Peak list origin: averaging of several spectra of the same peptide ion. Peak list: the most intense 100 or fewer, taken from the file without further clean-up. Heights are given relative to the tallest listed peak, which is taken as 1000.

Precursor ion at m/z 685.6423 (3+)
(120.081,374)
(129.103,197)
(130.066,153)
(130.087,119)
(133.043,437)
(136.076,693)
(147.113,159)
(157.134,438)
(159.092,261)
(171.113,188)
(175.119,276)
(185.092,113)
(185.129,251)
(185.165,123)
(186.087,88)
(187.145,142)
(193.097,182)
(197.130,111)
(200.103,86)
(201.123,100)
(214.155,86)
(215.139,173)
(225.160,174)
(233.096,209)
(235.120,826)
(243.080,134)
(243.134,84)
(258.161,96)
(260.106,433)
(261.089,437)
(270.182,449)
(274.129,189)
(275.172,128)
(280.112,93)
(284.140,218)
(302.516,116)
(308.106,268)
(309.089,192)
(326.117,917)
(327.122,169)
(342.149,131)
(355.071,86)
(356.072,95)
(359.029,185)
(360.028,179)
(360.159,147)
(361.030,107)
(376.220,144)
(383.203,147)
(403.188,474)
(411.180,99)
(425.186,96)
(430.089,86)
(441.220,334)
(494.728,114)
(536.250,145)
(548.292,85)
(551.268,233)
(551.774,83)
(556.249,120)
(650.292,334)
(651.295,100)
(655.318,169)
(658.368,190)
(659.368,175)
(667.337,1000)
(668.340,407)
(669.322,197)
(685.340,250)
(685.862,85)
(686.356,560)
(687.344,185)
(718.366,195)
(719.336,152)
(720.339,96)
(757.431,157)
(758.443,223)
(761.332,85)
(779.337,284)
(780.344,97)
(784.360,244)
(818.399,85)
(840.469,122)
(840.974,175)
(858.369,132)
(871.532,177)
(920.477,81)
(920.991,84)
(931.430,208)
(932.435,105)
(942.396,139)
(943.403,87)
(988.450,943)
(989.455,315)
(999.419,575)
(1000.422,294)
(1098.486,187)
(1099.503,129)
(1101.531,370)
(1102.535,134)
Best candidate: AIEEN(deam)GGWVVGYENC(cam)TGAK
Match probability: 0.99
Alternatives: none in contention
PTMs: deamidation on N5 and carbamidomethylation on C15; Formula: C88H131N23O32S; Bonds covered: 11 of 18; Protein: Putative dehydratase subunit YjiM (yjiM, P39384); Protein's organism: Escherichia coli; Order not shown by the fragments: A1-I2, E3-W8, G17-A18
Peak annotations:
m/z 129.103: y(1)-H2O
m/z 130.087: y(1)-NH3
m/z 133.043: Imm-C(cam)
m/z 136.076: Imm-Y
m/z 147.113: y(1)
m/z 157.134: a(2)
m/z 159.092: Imm-W
m/z 185.129: b(2)
m/z 201.123: y(2)-NH3
m/z 275.172: y(3)
m/z 376.220: y(4)
m/z 536.250: y(5)
m/z 650.292: y(6)
m/z 651.295: y(6) M+1
m/z 761.332: y(7)-H2O
m/z 779.337: y(7)
m/z 780.344: y(7) M+1
m/z 858.369: b(8)
m/z 942.396: y(8)
m/z 943.403: y(8) M+1
m/z 999.419: y(9)
m/z 1000.422: y(9) M+1
m/z 1098.486: y(10)
m/z 1099.503: y(10) M+1

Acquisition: The biological source of the sample is Escherichia coli. Fragmentation was carried out by HCD.